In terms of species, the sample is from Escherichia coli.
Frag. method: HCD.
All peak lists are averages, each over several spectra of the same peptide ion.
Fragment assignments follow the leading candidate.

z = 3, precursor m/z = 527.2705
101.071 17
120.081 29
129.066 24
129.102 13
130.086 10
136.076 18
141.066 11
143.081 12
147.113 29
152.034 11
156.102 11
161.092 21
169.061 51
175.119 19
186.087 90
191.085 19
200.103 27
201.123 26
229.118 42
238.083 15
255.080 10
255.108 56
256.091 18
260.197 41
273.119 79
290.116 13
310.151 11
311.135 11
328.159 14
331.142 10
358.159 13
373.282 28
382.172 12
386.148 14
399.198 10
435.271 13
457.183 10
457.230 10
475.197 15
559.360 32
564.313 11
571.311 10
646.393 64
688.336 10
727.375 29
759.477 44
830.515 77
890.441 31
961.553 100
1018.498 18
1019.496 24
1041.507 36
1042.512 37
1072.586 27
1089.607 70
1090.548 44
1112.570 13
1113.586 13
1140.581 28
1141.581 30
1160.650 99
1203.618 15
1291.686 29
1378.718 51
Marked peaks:
101.071 → immonium Q
129.102 → y1-H2O
130.086 → y1-NH3
147.113 → y1
169.061 → b2-NH3
186.087 → b2
255.108 → b3-H2O
256.091 → b3-NH3
260.197 → y2
273.119 → b3
290.116 → internal-SMA
331.142 → internal-MAQ
373.282 → y3
386.148 → b4-H2O
457.183 → b5-H2O
475.197 → b5
559.360 → y4
646.393 → y5
759.477 → y6
830.515 → y7
Interpretation: GQSMAQM(+15.99)ALSWLLK [0.75]; or GQSM(+15.99)AQMALSWLLK [0.20]
Localization is not certain.
Protein's organism: Escherichia coli